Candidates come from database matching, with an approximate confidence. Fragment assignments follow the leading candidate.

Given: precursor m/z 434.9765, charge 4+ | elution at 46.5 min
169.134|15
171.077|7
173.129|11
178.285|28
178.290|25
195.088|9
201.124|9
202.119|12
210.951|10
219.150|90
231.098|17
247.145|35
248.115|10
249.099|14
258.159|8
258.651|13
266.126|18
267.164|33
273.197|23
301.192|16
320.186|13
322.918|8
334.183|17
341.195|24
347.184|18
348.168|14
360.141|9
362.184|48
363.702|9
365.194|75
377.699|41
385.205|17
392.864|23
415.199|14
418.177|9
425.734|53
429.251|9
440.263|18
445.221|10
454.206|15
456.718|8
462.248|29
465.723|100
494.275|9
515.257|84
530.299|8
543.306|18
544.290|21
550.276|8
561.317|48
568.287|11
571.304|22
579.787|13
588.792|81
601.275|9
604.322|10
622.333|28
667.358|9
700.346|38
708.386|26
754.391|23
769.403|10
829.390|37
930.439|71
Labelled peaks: nothing assigned
Shortlist: no peptide assigned

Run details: The sample material stems from Escherichia coli. Sample details: fraction: peptide SEC fraction 9. The digesting enzyme was trypsin. Instrument and fragmentation method: Orbitrap Fusion Lumos, HCD.